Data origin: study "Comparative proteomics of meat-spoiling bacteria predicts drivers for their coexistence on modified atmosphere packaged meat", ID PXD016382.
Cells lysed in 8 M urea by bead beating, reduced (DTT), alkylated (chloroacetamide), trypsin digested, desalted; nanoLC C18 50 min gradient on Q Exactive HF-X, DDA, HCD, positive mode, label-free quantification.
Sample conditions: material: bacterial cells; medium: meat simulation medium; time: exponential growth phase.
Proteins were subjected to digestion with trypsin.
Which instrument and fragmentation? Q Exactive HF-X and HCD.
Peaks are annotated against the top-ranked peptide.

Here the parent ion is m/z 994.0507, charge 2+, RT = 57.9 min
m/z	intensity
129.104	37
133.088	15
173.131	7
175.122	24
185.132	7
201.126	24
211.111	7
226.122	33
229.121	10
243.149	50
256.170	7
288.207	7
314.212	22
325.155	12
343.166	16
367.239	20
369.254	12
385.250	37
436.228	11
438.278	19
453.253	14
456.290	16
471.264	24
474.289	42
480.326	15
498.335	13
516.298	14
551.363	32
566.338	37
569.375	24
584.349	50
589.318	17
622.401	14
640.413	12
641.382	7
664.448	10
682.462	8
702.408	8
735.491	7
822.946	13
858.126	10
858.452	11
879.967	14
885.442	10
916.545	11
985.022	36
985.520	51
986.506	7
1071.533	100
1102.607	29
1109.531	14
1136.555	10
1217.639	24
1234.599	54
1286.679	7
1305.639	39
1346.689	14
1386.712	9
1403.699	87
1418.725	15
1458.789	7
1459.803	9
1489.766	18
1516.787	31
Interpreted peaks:
| m/z | ion |
|---|---|
| 175.122 | y1 +R |
| 288.207 | y2 +L |
| 516.298 | y4 +NN |
| 1071.533 | y9 |
| 1234.599 | y10 +Y |
| 1305.639 | y11 +A |
| 1418.725 | y12 +L |
| 1489.766 | y13 +A |
| 201.126 | b2 +SI |
| 314.212 | b3 +I |
| 385.250 | b4 +A |
| 498.335 | b5 +I |
| 569.375 | b6 +A |
| 682.462 | b7 +L |
| 367.239 | b4-H2O |
| 480.326 | b5-H2O |
| 551.363 | b6-H2O |
| 664.448 | b7-H2O |
| 735.491 | b8-H2O |
| 173.131 | a2 |
| 185.132 | int. IA |
| 256.170 | int. AIA |
| 369.254 | int. IAIA |
Best hit: SIIAIALAYPNQTDNNLR (confidence 99%)
Modified residues: none | Calculated mass: 1986.0534 Da | Explained intensity: 38% | Bonds covered: 11 of 17 | Protein match: Epoxyqueuosine reductase (queG, A0A1D2KBD5) | Location: 69-86 | Species: Brochothrix thermosphacta | Precursor neutral mass: 1986.087 Da | Order not fixed by the main ion series: S1-I2, P10-D14